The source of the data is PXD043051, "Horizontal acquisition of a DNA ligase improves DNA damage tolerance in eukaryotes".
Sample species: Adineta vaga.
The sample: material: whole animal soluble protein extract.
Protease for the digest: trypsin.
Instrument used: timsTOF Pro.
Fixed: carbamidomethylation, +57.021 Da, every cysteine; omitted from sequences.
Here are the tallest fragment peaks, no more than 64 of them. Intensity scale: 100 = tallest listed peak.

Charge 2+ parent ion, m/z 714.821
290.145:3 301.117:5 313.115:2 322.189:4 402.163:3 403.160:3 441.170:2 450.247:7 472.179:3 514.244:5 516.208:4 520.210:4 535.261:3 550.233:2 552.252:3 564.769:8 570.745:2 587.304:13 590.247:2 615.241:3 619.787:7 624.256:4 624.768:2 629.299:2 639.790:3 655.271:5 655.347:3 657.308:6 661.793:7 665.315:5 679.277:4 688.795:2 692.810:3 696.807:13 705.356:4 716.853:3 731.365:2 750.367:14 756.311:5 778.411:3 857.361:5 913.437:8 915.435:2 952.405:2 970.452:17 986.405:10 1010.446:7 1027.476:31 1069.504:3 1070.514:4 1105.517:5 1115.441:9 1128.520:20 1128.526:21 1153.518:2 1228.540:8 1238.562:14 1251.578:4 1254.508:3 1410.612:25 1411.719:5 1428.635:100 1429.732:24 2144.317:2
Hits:
  DGQTGGYYHQFR (0.99)
Modified residues: none | Molecular formula: C63H85N19O20 | Bonds covered: 10 of 11
Fragment ions: y2 322.19, y3 450.25, y4 587.30, y5 750.37, y6 913.44, y7 970.45, y8 1027.48, y8^2 514.24, y9 1128.52, y9^2 564.77, y11^2 657.31, b3 301.12, b4 402.16, b6 516.21, b7 679.28, b11 1254.51, y8-NH3 1010.45, y10-H2O 1238.56, y10-H2O^2 619.79, b5-H2O 441.17, parent 1428.64